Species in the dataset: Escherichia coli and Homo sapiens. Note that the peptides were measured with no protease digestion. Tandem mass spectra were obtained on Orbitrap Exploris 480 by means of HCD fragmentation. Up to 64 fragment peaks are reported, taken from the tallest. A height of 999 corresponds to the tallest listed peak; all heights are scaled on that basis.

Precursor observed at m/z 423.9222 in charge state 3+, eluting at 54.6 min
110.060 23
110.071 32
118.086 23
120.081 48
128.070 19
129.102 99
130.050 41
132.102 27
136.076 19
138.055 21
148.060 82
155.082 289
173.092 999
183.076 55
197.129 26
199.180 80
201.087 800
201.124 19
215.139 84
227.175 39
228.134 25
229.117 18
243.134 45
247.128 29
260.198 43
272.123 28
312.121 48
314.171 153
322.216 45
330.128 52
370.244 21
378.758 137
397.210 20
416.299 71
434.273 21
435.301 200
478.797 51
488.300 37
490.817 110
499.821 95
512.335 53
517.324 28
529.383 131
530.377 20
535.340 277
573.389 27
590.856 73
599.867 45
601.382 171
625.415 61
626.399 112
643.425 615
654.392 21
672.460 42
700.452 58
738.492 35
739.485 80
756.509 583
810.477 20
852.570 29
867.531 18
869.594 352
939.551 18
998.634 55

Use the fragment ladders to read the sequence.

At charge 3+, a precursor m/z of 423.9222 gives a neutral mass of 1268.745 Da.

Reading the y ions from the C-terminus, with water plus a proton (19.018) as the start:
y1 132.102: +113.084 = L/I
y2 260.198: +128.096 = K
y3 416.299: +156.101 = R
y4 529.383: +113.084 = L/I
y5 643.425: +114.042 = N
y6 756.509: +113.084 = L/I
y7 869.594: +113.085 = L/I
y8 998.634: +129.040 = E
MH+ - last y ion: 271.12 = a gap (could be D + R, in either order)

The b ions, taken from the N-terminus, build up from a proton (1.007):
b2 201.087: +200.080 = a gap (could be A + E, or C + P, in either order)
b3 272.123: +71.036 = A

What the steps support is [200.080]AELLNLRKL; they leave the rest open. Each L may be isoleucine.

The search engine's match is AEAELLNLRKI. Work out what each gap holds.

AE weighs 200.080, for the gap of 200.080.
Calculated mass 1268.745 Da; observed 1268.745 Da.

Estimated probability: 99%
Assignments:
132.102 y1
173.092 a2
183.076 b2-18
199.180 int(LL-28)
201.087 b2
215.139 int(EL-28)
227.175 int(LL)
228.134 int(LN)
243.134 int(EL)
260.198 y2
272.123 b3
312.121 int(EAE-18)
314.171 int(AEL)
322.216 y5^2
330.128 int(EAE)
370.244 y6-17^2
378.758 y6^2
416.299 y3
435.301 y7^2
490.817 y8-18^2
499.821 y8^2
529.383 y4
535.340 y9^2
590.856 y10-18^2
599.867 y10^2
626.399 y5-17
643.425 y5
739.485 y6-17
756.509 y6
852.570 y7-17
869.594 y7
998.634 y8